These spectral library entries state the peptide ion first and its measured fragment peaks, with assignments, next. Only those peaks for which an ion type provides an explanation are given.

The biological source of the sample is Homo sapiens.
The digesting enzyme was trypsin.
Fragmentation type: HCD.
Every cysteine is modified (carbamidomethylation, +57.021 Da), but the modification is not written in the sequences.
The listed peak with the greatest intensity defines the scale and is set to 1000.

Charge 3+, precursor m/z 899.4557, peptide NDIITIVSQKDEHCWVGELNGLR
[343.162] 1000 [b3]
[230.078] 669 [b2]
[1121.060] 658 [y19++]
[1013.994] 432 [y17++]
[964.459] 355 [y16++]
[1177.604] 345 [y20++]
[758.417] 313 [y7]
[1070.535] 241 [y18++]
[175.119] 213 [y1]
[110.072] 202 [immonium H]
[1043.570] 185 [y9]
[539.284] 172 [b5-H2O]
[315.167] 159 [a3]
[857.494] 145 [y8]
[215.140] 140 [internal IT]
[1203.597] 138 [y10]
[456.246] 115 [b4]
[201.124] 107 [internal DI-CO]
[102.056] 101 [immonium E]
[202.083] 94 [a2]
[572.352] 94 [y5]
[557.294] 93 [b5]
[187.145] 90 [internal IT-CO]
[159.092] 85 [immonium W]
[652.368] 82 [b6-H2O]
[199.181] 80 [internal II-CO]
[101.072] 78 [immonium Q]
[1112.558] 78 [y19-H2O++ M+1]
[1340.661] 77 [y11]
[185.165] 76 [internal IV-CO]
[856.911] 75 [y14++]
[197.129] 71 [internal IT-H2O]
[1584.718] 69 [y13]
[213.160] 68 [internal IV]
[1469.696] 61 [y12]
[920.951] 61 [y15++]
[912.430] 61 [y15-NH3++]
[243.135] 58 [internal EL]
[171.113] 56 [internal GL]
[229.119] 55 [internal DI]
[227.176] 55 [internal II]
[1186.572] 53 [y10-NH3]
[216.099] 50 [internal SQ]
[1112.048] 47 [y19-H2O++]
Conf.: confident, 99%